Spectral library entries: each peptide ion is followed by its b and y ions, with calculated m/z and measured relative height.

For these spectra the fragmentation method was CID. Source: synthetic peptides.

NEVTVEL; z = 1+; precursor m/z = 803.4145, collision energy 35
<pre>
244.0928/77 b2
261.1445/31 y2
343.1612/307 b3
444.2089/246 b4
461.2606/154 y4
543.2773/476 b5
560.3290/123 y5
672.3199/999 b6
689.3716/31 y6
</pre>

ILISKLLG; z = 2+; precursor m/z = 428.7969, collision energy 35
<pre>
227.1754/440 b2
315.7129/30 y6^2
340.2595/70 b3
372.2549/10 y7^2
391.2809/120 b7^2
517.3344/180 y5
555.3865/20 b5
630.4185/999 y6
668.4705/30 b6
743.5026/40 y7
781.5546/10 b7
</pre>

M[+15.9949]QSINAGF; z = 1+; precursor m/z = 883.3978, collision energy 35
<pre>
276.1013/120 b2
363.1333/100 b3
408.1878/70 y4
476.2173/120 b4
521.2719/50 y5
590.2603/370 b5
608.3038/210 y6
661.2974/999 b6
718.3188/370 b7
736.3624/30 y7
</pre>